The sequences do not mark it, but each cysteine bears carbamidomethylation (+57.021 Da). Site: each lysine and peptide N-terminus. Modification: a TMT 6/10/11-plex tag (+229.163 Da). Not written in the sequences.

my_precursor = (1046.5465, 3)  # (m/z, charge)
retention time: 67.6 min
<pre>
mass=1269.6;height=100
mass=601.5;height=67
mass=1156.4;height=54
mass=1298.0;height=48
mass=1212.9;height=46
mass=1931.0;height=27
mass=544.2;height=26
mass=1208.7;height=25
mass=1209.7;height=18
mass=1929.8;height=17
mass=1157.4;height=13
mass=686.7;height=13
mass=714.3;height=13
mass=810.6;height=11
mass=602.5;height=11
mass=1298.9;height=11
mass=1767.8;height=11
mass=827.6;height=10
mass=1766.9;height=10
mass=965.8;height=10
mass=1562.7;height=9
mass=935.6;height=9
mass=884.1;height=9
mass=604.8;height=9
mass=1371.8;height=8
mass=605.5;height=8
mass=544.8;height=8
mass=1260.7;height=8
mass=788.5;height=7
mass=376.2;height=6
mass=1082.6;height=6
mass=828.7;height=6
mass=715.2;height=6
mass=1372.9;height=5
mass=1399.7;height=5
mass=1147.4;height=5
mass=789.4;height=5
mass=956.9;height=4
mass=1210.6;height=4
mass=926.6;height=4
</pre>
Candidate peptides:
1. VSDSGLFFDDSYGFYPGQVLIGPAK: high
Modifications: only the fixed ones; Chemical formula: C142[13C]8H219N29[15N]2O42; Mass error: +0.4 ppm; Share of listed intensity explained: 85%; From protein: (E3-independent) E2 ubiquitin-conjugating enzyme (UBE2O, Q9C0C9); Protein positions: 247-271; Species: Homo sapiens; Precursor neutral mass: 3136.618 Da; Specificity: one end was not made by the enzyme; Order not shown by the fragments: V1-F7, D9-S11, G13-F14, P16-Q18, P23-A24
Assigned peaks: 1269.6 (b21++), 601.5 (y4), 1156.4 (b19++), 1298.0 (b22++), 1212.9 (b20++), 544.2 (y3), 1208.7 (y10), 1209.7 (y10 13C), 1929.8 (b15), 686.7 (y11++), 714.3 (y5), 810.6 (b13++ or y6-NH3), 602.5 (y4 13C), 1767.8 (b14 13C), 827.6 (y6), 1766.9 (b14), 965.8 (b15++), 1562.7 (b12), 935.6 (b7), 884.1 (b14++), 604.8 (y10++), 1371.8 (y11), 376.2 (y1), 1082.6 (b8), 828.7 (y6 13C), 715.2 (y5 13C), 1399.7 (b11), 926.6 (y7)

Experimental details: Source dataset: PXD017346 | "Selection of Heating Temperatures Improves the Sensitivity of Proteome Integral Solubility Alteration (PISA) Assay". In terms of species, the sample is from Homo sapiens. The study evaluates how the choice of heating temperatures affects the sensitivity of the proteome integral solubility alteration (PISA) thermal shift assay. Human cell line lysate was treated with a ligand (here 10 mM NAD) or control, heated at selected temperatures (52 and 54 °C), and the soluble fractions were compared by TMT-based quantitative proteomics. Experimental condition: material: cell line lysate. The protease here was trypsin. MS2 spectra: CID, acquired on Orbitrap Fusion. MS2 resolution: low (0.5 m/z tolerance).